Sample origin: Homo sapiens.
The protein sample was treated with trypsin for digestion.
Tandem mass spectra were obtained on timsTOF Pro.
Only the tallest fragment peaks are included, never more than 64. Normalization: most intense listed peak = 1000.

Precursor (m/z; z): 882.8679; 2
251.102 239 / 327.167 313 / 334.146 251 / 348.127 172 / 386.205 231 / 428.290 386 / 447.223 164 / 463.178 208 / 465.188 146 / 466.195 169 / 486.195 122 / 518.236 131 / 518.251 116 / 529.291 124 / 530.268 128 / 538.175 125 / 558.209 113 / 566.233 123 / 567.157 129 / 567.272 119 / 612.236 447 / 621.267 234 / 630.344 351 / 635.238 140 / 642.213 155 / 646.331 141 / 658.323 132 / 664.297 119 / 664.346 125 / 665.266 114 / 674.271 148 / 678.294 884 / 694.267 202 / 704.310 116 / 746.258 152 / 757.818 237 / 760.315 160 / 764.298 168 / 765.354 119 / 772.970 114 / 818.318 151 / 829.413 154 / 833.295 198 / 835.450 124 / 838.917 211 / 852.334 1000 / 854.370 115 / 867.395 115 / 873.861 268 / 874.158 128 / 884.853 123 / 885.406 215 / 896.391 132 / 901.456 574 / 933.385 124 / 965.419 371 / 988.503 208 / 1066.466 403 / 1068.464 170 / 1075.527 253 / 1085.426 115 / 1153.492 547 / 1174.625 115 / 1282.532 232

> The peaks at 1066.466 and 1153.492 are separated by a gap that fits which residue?
With a residue mass of 87.032, serine (S) matches the gap of 87.026.

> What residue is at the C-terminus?
Lysine (K)

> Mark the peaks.
447.223 is y4, 621.267 is y5, 678.294 is y6, 852.334 is y7, 965.419 is y8, 1066.466 is y9, 1153.492 is y10, 1282.532 is y11, 757.818 is y13^2, 251.102 is b2, 612.236 is b5, 334.146 is b3-H2O, 465.188 is b4-H2O, 873.861 is prec-H2O^2

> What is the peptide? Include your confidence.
{"SYTMESTLC(+71.04)GC(+71.04)DQGK": "high"}

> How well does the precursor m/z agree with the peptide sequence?
That is an error of +2.7 ppm, since the calculated m/z is 882.8655.

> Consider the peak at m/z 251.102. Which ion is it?
The signal at m/z 251.102 corresponds to b2, namely the first 2 residues (SY), charge 1+.

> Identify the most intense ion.
m/z 852.334 is assigned as y7, that is, the last 7 residues (CGCDQGK), charge 1+.

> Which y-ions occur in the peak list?
y4, y5, y6, y7, y8, y9, y10, y11 and y13.